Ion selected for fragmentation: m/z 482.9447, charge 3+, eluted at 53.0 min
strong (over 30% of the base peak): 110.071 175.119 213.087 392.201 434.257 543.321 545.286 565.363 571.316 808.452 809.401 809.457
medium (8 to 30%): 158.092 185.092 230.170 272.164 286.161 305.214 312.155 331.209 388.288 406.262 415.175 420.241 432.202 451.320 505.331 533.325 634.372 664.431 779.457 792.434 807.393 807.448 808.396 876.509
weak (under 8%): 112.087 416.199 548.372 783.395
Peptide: [TMTpro]-EHPDVNK[TMTpro]
Probability: 99%
Other possibilities: nothing close
PTMs: a TMTpro tag on the N-terminus and a TMTpro tag on K7
Molecular formula: C51[13C]14H105N13[15N]4O19
Mass error: -0.1 ppm
Bonds covered: 6 of 6
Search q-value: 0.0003
Source protein: E3 ubiquitin-protein ligase UBR4 (UBR4, Q5T4S7)
Protein positions: 4773-4779
Observed mass: 1445.812 Da
Residues the ladder does not order: none
Peak annotations:
451.32	y1
565.36	y2
664.43	y3
779.46	y4
876.51	y5
434.26	b1
571.32	b2
286.16	b2^2
783.40	b4
392.20	b4^2
406.26	a1
543.32	a2
185.09	int. PD-28
213.09	int. PD
312.16	int. PDV
110.07	Imm-H
305.21	tag ion

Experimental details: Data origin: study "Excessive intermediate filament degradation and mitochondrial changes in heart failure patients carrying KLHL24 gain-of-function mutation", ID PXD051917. Derived from Homo sapiens. Proteins were proteolysed with trypsin. Fragmentation was carried out by HCD, with Orbitrap Exploris 480 as the instrument.